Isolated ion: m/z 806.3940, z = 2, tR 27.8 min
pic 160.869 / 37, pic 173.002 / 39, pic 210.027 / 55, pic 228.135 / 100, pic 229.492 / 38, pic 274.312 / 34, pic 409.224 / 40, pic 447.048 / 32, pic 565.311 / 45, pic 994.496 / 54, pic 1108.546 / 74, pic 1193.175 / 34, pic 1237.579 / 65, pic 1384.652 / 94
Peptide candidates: {"VQFENSNEVGVFSR": 0.90}
Theoretical neutral mass: 1610.7689 Da
Mass error: +2.8 ppm
Bonds covered: 6 of 13
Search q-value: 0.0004
Residues whose order the peaks leave open: V1-Q2, S6-V9, G10-V11, F12-R14
Fragment assignments: b2 at 228.135; y3 at 409.224; y5 at 565.311; y9 at 994.496; y10 at 1108.546; y11 at 1237.579; y12 at 1384.652

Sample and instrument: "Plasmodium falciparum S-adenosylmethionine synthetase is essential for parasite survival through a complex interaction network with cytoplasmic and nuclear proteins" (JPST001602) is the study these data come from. Conditions of this sample: organism: Plasmodium falciparum; strain: NF54; extract: streptavidin pull-down of biotinylated proteins; method: nanoLC-MS/MS Orbitrap Exploris 480 DDA positive mode. Digest: trypsin. Which fragmentation method? HCD.